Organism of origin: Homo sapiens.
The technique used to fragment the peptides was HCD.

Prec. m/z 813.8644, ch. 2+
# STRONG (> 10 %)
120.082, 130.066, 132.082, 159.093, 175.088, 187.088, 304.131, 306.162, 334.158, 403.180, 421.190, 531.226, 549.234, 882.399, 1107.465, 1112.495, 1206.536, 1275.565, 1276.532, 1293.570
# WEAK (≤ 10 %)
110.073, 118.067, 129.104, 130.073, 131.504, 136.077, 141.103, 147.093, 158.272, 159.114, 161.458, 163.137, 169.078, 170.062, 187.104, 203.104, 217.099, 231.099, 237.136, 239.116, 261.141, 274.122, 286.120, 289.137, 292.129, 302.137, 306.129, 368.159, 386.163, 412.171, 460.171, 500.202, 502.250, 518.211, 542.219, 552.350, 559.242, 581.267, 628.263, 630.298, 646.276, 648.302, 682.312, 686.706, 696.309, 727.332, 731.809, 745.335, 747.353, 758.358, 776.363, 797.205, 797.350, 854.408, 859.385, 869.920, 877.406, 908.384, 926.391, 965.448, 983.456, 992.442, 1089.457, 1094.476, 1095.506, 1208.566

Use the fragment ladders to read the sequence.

A precursor at m/z 813.8644 with charge 2+ means a neutral mass of 1625.714 Da.

y series, reading in from the C-terminus, initial value water plus a proton (19.018):
y? 412.171: +393.153 = a stretch of undetermined residues
y? 549.234: +137.063 = H
y? 648.302: +99.068 = V
y? 776.363: +128.061 = Q
y? 877.406: +101.043 = T
y? 992.442: +115.036 = D
y? 1107.465: +115.023 = D
y? 1206.536: +99.071 = V
y? 1293.570: +87.034 = S
MH+ minus the last y ion: 333.15 = a mass that would fit F + W

The b ladder begins at 1.007 (a proton) and is read from the N-terminus:
b2 334.158: +333.151 = a mass that would fit F + W
b3 421.190: +87.032 = S

Sequence with mass gaps: {333.151}SVDDTQVH{393.153}.

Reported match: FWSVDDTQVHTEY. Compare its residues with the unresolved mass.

333.151 Da is FW, whose residues add up to 333.148.
393.153 Da is TEY, whose residues add up to 393.154.
Peptide mass: 1625.700 Da (calculated).

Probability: 99%
Ion assignments: 110.073 imm(H); 120.082 imm(F); 136.077 imm(Y); 159.093 imm(W); 203.104 int. TE-CO; 231.099 int. TE; 237.136 int. VH; 239.116 int. HT; 274.122 int. WS; 302.137 int. SVD; 306.162 a2+; 334.158 b2+; 368.159 int. HTE; 403.180 b3-H2O+; 412.171 y3+; 421.190 b3+; 460.171 int. DDTQ; 502.250 b4-H2O+; 531.226 y4-H2O+; 549.234 y4+; 630.298 y5-H2O+; 648.302 y5+; 731.809 y12-NH3++; 758.358 y6-H2O+; 776.363 y6+; 877.406 y7+; 992.442 y8+; 1089.457 y9-H2O+; 1107.465 y9+; 1206.536 y10+; 1275.565 y11-H2O+; 1276.532 y11-NH3+; 1293.570 y11+